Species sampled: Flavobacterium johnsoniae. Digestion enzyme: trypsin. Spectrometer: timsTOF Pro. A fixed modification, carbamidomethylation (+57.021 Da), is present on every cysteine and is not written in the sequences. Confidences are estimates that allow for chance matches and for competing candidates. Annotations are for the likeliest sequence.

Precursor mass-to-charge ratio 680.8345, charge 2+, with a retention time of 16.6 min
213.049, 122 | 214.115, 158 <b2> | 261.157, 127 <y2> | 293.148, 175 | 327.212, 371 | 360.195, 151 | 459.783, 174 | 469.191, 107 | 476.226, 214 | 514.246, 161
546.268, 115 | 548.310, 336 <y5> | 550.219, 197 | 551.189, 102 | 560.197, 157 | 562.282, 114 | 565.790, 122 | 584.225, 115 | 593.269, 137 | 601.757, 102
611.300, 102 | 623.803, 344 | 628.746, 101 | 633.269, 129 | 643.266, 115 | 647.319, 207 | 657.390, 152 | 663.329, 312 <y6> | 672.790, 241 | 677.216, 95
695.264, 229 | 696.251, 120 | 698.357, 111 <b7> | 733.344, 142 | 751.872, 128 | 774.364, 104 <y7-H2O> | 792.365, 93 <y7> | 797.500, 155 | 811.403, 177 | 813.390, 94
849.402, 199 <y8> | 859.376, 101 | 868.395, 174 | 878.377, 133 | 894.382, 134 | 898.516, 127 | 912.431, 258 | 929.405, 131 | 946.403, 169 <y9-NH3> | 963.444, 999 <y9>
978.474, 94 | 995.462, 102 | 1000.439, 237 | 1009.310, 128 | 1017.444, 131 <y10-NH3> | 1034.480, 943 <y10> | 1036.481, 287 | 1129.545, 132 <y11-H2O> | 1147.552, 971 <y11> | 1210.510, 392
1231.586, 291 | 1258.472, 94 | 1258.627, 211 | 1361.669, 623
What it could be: {"NVIANGEDTSVNK": 0.99}
Precursor error: -6.3 ppm
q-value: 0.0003
Neutral mass: 1359.654 Da
Specificity: one end was not made by the enzyme
Order not fixed by the main ion series: N1-V2, T9-V11, N12-K13